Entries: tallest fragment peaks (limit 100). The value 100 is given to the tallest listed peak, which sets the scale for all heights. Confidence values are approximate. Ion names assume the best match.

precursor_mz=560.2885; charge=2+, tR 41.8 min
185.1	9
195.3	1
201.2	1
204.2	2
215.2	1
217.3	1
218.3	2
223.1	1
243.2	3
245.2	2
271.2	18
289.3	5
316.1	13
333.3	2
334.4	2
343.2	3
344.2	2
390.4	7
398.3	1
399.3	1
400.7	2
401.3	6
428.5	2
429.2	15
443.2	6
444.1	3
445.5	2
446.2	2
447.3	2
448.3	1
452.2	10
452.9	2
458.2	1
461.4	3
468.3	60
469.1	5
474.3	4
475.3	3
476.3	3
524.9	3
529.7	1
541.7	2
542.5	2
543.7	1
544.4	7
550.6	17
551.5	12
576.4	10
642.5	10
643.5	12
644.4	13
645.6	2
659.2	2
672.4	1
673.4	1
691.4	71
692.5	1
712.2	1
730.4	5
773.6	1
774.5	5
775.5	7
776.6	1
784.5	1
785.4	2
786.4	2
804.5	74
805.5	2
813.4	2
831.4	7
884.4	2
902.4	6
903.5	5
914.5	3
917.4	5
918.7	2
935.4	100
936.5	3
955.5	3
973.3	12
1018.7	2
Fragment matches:
289.3 → y3
390.4 → y4
461.4 → y5
576.4 → y6
691.4 → y7
804.5 → y8
935.4 → y9
468.3 → y9²⁺
524.9 → y10²⁺
185.1 → b2
316.1 → b3
429.2 → b4
544.4 → b5
659.2 → b6
730.4 → b7
831.4 → b8
902.4 → b9
973.3 → b10
271.2 → y3-H2O
443.2 → y5-H2O
917.4 → y9-H2O
813.4 → b8-H2O
955.5 → b10-H2O
401.3 → a4
444.1 → y5-H2O M+1
692.5 → y7 M+1
805.5 → y8 M+1
936.5 → y9 M+1
Possible identities: {"ALMLDDATAAK": "very strong, 99%"}
Precursor mass error: -1.5 ppm
Explained intensity: 73%
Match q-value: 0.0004

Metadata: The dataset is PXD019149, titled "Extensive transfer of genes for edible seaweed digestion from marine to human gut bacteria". Species of origin: Bacteroides thetaiotaomicron. Bacteroides thetaiotaomicron strain 3731 was grown on seaweed-derived carrageenan or galactose as the sole carbon source, in triplicate. Soluble, secreted and membrane proteomes were enriched and analysed by LC-MS/MS to find proteins used in seaweed polysaccharide degradation. The sample: strain: 3731. Peptides were generated by digestion with trypsin. The instrument was LTQ Orbitrap Classic, and the fragmentation method was CID. Expect fragment mass errors of up to 0.5 m/z.